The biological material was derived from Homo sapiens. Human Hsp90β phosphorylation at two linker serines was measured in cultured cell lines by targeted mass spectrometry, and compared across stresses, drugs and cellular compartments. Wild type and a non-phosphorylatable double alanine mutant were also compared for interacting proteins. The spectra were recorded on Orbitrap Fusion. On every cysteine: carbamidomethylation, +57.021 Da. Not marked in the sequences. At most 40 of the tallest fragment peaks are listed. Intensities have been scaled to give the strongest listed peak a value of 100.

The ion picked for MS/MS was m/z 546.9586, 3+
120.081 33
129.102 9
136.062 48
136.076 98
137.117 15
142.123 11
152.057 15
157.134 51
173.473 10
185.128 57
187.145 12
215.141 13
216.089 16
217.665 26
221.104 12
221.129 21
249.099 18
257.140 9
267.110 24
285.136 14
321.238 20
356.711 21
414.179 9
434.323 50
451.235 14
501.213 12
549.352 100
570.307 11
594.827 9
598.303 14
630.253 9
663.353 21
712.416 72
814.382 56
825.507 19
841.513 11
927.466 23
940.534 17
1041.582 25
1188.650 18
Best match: ALEHFTDLYDIK[Label:13C(6)15N(2)]R[Label:13C(6)15N(4)], very strong, 99%
Modifications: a heavy SILAC label on K12 and a heavy SILAC label on R13
Chemical formula: C62[13C]12H113N13[15N]6O22
Calculated mass: 1637.8532 Da
Precursor mass error: +0.5 ppm
Cleavages seen: 10 of 12
Protein match: Clathrin heavy chain 1 (CLTC, Q00610)
Organism: Homo sapiens
Observed mass: 1637.854 Da
Interpreted peaks:
120.081 33 F immonium
129.102 9 none
136.062 48 none
136.076 98 Y immonium
137.117 15 none
142.123 11 none
152.057 15 none
157.134 51 a(2)
173.473 10 none
185.128 57 b(2)
187.145 12 none
215.141 13 none
216.089 16 none
217.665 26 y(3)^2
221.104 12 none
221.129 21 none
249.099 18 internal-EH-H2O
257.140 9 internal-HF-CO
267.110 24 internal-EH
285.136 14 internal-HF
321.238 20 y(2)
356.711 21 y(5)^2
414.179 9 internal-EHF
434.323 50 y(3)
451.235 14 b(4)
501.213 12 internal-HFTD
549.352 100 y(4)
570.307 11 a(5)
594.827 9 y(9)^2
598.303 14 b(5)
630.253 9 none
663.353 21 y(10)^2
712.416 72 y(5)
814.382 56 b(7)
825.507 19 y(6)
841.513 11 none
927.466 23 b(8)
940.534 17 y(7)
1041.582 25 y(8)
1188.650 18 y(9)